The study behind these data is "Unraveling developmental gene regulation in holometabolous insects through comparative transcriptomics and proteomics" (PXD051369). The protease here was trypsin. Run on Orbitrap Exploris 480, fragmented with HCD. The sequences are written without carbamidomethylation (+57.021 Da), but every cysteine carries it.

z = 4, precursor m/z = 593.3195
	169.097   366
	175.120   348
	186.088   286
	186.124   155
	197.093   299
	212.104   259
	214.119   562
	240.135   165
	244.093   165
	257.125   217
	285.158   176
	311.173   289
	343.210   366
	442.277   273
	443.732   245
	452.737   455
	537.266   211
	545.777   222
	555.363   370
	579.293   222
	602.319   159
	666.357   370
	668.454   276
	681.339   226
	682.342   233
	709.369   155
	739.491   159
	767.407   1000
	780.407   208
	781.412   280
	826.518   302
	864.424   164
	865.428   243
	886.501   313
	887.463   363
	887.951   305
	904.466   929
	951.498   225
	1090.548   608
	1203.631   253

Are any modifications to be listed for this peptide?
None to report.

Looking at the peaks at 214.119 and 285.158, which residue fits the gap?
A gap of 71.039 fits alanine (A), residue mass 71.037.

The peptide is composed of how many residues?
A total of 20 residues.

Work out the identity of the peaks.
175.12 y1
666.36 y5
767.41 y6
904.47 y7
452.74 y7^2
1090.55 y8
545.78 y8^2
1203.63 y9
602.32 y9^2
709.37 y11^2
951.50 y15^2
214.12 b2
285.16 b3
443.73 y7-H2O^2
537.27 y8-NH3^2
197.09 b2-NH3
186.12 a2
186.09 int. NA
244.09 int. DQ
257.13 int. NAA

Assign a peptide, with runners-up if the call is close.
VNAALKDQLDVLWHTTNLYR (confidence 99%)
Probably mixed in: HLEPFGVMGDLATTMR [z=3] - y5 579.29, b6 681.34, b7 780.41, y8 864.42